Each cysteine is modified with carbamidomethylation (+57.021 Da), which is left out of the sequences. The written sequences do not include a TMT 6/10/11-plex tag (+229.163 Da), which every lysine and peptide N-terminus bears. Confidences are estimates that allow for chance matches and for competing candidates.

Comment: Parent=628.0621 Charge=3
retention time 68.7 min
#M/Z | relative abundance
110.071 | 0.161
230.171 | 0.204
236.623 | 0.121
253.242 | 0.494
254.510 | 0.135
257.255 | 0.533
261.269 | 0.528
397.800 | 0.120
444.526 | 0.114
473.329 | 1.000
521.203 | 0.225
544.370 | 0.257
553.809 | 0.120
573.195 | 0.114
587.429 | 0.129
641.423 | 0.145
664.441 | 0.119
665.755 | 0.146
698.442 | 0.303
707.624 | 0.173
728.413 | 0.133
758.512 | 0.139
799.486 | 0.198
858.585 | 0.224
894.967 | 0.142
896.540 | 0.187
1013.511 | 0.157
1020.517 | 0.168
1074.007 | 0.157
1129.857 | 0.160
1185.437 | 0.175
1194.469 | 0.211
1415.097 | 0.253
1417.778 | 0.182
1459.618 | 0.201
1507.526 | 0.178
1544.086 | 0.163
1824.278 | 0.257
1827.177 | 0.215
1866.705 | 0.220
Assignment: KIASQPTGPAPK
Est. probability: 99%
PTMs: only the fixed ones; Monoisotopic mass: 1881.1656 Da; Error: -0.6 ppm; Share of listed intensity explained: 30%; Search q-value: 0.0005; Observed mass: 1881.164 Da
Peak identities:
- 230.171: intact tag
- 473.329: y2
- 544.370: y3
- 587.429: b1
- 641.423: y4
- 698.442: y5
- 799.486: y6
- 858.585: b4
- 896.540: y7

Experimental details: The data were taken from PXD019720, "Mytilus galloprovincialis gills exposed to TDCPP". Taxon: Mytilus galloprovincialis. Gill proteins extracted in urea/thiourea/CHAPS, pooled (4 gills), acetone-precipitated, reduced, alkylated, trypsin-digested, TMT6plex-labelled, high-pH reversed-phase fractionated (8 fractions); nanoLC-MS/MS on an LTQ Orbitrap Elite. Digestion enzyme: trypsin. The instrument used was LTQ Orbitrap Elite.